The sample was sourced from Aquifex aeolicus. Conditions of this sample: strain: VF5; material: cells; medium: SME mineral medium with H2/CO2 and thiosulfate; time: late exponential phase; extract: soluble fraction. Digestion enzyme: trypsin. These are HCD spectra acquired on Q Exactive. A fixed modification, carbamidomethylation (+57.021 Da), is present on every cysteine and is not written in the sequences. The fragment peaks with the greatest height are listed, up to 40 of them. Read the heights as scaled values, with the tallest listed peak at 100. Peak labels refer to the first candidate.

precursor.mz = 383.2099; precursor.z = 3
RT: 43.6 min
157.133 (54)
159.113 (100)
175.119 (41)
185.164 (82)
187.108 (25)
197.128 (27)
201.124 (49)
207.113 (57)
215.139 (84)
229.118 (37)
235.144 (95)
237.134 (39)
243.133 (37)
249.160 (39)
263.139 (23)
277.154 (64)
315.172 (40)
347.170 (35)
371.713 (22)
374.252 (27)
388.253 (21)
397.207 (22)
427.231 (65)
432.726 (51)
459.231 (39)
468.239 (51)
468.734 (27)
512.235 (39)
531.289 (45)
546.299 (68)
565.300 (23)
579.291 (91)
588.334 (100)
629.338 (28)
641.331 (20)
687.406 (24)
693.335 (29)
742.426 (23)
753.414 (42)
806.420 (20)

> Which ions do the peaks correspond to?
ion	m/z
y1 +R	175.119
y3 +KA	374.252
y5 +GD	546.299
y6 +M[+15.9949]	693.335
y6^2	347.170
y7 +L	806.420
y8^2 +E	468.239
y6-CH4SO	629.338
y6-CH4SO^2	315.172
y7-CH4SO	742.426
y8-H2O^2	459.231
b6-H2O	641.331
a2	185.164

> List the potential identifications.
VIELM[+15.9949]GDKAR 99%

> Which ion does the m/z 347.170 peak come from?
At m/z 347.170 the ion is y6^2, which denotes the last 6 residues (MGDKAR), charge 2+.